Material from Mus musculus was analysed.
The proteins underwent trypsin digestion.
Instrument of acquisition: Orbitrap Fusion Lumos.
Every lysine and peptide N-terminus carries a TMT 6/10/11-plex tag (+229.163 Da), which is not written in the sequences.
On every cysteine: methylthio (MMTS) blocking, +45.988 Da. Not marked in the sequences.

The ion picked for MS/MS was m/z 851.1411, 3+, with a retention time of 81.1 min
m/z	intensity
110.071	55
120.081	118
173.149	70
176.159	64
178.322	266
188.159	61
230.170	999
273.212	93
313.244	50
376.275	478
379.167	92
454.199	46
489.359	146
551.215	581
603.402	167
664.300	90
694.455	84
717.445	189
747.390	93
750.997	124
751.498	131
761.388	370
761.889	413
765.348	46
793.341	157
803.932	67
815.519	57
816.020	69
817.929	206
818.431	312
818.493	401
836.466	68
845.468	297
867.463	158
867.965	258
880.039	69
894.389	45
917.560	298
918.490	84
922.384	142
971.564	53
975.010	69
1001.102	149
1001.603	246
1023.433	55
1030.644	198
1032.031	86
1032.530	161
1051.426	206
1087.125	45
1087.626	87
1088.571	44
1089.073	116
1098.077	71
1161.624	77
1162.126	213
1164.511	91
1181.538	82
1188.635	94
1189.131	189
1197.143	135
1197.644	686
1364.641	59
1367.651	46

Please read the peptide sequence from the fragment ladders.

The neutral mass is 2550.401 Da for the 3+ precursor at m/z 851.1411.

Stepping through the y ions from the C-terminus, beginning from water plus a proton (19.018):
y1 376.275: +357.257 = K(+229.16)
y2 489.359: +113.084 = L/I
y3 603.402: +114.043 = N
y4 717.445: +114.043 = N
y5 818.493: +101.048 = T
y6 917.560: +99.067 = V
y7 1030.644: +113.084 = L/I
Remainder from the last y ion to MH+: 1520.76 = a stretch that the mass alone does not identify

For the b series, read from the N-terminus and start from a proton (1.007):
b1 379.167: +378.160 = C(+45.99) with the terminal +229.16
b3 551.215: +172.048 = a gap that could be D + G
b4 664.300: +113.085 = L/I
b5 793.341: +129.041 = E
b6 922.384: +129.043 = E
b7 1051.426: +129.042 = E
b8 1164.511: +113.085 = L/I

Joining the ladders at b 1164.511 and y 1030.644: 357.26 = K(+229.16)

That gives C[gap 172.048]LEEELKLVTNNLK; these steps do not settle the rest. Any L could be I.

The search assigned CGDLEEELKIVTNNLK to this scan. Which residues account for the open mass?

The gap of 172.048 is GD, calculated 172.048.
Peptide mass: 2550.401 Da (calculated).

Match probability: 99%
Marked peaks: tag ion at 230.17, y1 at 376.28, b1 at 379.17, y2 at 489.36, b3 at 551.22, y3 at 603.40, b4 at 664.30, y8^2+ at 694.46, y4 at 717.45, y9^2+ at 751.00, y9^2+ M+1 at 751.50, b9^2+ at 761.39, b9^2+ M+1 at 761.89, a5 at 765.35, b5 at 793.34, y10^2+ at 815.52, y10^2+ M+1 at 816.02, b10^2+ at 817.93, b10^2+ M+1 at 818.43, y5 at 818.49, parent-NH3^3+ at 845.47, b11^2+ at 867.46, b11^2+ M+1 at 867.97, y11^2+ at 880.04, a6 at 894.39, y6 at 917.56, b6 at 922.38, b13^2+ at 975.01, y13^2+ at 1001.10, y13^2+ M+1 at 1001.60, a7 at 1023.43, y7 at 1030.64, b14^2+ at 1032.03, b14^2+ M+1 at 1032.53, b7 at 1051.43, y15^2+ at 1087.13, y15^2+ M+1 at 1087.63, b15^2+ at 1088.57, b8 at 1164.51